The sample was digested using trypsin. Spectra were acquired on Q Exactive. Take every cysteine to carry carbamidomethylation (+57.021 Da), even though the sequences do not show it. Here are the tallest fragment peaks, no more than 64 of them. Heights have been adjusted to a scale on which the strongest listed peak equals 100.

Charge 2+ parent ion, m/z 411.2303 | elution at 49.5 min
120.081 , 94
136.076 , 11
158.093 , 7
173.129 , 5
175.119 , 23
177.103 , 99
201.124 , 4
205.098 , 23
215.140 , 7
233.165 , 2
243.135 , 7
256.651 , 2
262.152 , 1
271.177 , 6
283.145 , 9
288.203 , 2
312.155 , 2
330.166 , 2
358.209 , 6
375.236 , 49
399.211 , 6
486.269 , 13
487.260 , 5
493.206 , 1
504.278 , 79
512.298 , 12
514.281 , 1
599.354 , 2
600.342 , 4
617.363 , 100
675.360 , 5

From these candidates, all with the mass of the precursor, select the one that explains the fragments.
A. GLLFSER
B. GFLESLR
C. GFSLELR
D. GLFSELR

GFLESLR, candidate B. Matched b and y ion counts: 1 for A, 6 for B, 4 for C and 3 for D.

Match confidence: 0.99
Peak labels: y1+ 175.119, y2+ 288.203, y3+ 375.236, y4+ 504.278, y5+ 617.363, b2+ 205.098, y1-NH3+ 158.093, y2-NH3+ 271.177, y3-NH3+ 358.209, y4-H2O+ 486.269, y5-H2O+ 599.354, y5-NH3+ 600.342, a2+ 177.103, internal SL-CO 173.129, internal SL 201.124, internal LE-CO 215.140, internal LE 243.135, internal LES-H2O 312.155, internal LES 330.166, imm F 120.081